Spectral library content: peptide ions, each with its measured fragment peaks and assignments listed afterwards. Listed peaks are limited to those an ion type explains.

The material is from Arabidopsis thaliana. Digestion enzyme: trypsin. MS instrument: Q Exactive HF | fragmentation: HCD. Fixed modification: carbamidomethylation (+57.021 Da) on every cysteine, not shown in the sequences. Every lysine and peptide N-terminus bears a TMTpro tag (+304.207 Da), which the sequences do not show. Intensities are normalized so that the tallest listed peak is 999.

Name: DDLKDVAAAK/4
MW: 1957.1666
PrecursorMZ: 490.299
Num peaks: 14
115.087 110 int. AA-28
143.082 76 int. AA
305.215 216 whole tag
420.241 74 b(1)
451.320 604 y(1)
522.358 320 y(2)
535.269 523 b(2)
540.832 202 b(4)^2
548.337 143 int. KD
593.395 209 y(3)
598.345 999 b(5)^2
647.879 96 b(6)^2
664.432 117 y(4)
683.398 59 b(7)^2
Probability correct: 99%

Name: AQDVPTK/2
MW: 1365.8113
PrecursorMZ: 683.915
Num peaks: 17
305.215 158 whole tag
348.257 84 a(1)
376.252 234 b(1)
451.320 229 y(1)
476.314 24 a(2)
504.311 103 b(2)
552.369 57 y(2)
619.338 910 b(3)
631.410 32 y(3)-18
649.421 999 y(3)
690.411 101 a(4)
718.406 499 b(4)
748.489 219 y(4)
863.517 59 y(5)
916.508 34 b(6)
974.551 23 y(6)-17
991.575 41 y(6)
Probability correct: 99%